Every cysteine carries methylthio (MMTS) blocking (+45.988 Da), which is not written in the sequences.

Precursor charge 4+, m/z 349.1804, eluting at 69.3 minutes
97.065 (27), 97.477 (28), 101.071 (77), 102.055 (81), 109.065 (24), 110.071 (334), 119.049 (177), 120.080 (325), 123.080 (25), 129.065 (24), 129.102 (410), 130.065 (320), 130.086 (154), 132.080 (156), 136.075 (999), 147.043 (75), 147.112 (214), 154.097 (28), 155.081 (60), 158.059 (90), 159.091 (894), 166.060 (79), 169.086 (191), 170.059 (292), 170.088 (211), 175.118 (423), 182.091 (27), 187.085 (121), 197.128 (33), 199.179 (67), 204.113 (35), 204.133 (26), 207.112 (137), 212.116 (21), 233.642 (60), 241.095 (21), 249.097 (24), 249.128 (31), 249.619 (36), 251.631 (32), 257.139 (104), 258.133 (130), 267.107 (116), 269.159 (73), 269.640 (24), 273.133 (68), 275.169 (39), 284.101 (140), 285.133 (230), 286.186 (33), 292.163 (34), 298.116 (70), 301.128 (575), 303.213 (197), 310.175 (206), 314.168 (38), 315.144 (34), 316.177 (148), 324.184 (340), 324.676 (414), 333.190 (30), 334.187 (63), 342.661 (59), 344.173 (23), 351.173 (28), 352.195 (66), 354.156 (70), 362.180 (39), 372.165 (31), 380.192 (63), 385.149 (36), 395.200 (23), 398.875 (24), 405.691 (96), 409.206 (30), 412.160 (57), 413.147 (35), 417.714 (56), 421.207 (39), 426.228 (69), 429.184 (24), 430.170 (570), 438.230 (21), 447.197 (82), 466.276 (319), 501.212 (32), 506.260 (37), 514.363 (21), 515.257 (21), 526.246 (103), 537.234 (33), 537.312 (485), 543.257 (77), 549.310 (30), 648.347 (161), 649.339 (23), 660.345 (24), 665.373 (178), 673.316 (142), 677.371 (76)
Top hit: YHEIWQAYKR
Confidence in the match: firm, 99%
PTMs: none
Precursor error: -1.0 ppm
Matched intensity: 51%
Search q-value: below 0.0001
Source protein: Ribonucleoside-diphosphate reductase small chain 1 (RNR2, P09938)
Position in protein: 93-102
Protein's organism: Saccharomyces cerevisiae
Annotated peaks: 136.075 (imm Y); 159.091 (imm W); 301.128 (b2); 430.170 (b3); 537.312 (y4); 175.118 (y1); 324.676 (y5-NH3++); 110.071 (imm H); 466.276 (y3); 303.213 (y2); 665.373 (y5); 648.347 (y5-NH3); 267.107 (int(HE)); 102.055 (imm E); 543.257 (b4); 101.071 (imm Q); 269.159 (y4++); 426.228 (y6++); 273.133 (a2); 380.192 (int(HEI)); 233.642 (y3++); 412.160 (b3-H2O); 417.714 (y6-NH3++); 362.180 (int(HEI-H2O)); 292.163 (int(YK)); 315.144 (int(WQ)); 286.186 (y2-NH3); 333.190 (y5++); 249.097 (int(HE-H2O)); 515.257 (a4)

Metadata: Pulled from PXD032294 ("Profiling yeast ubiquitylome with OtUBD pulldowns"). Sampled organism(s): Saccharomyces cerevisiae. The sample: material: whole cell lysate, affinity pulldown eluate; medium: YPD; time: mid-exponential phase. Protease for the digest: trypsin. Acquisition was done on Q Exactive.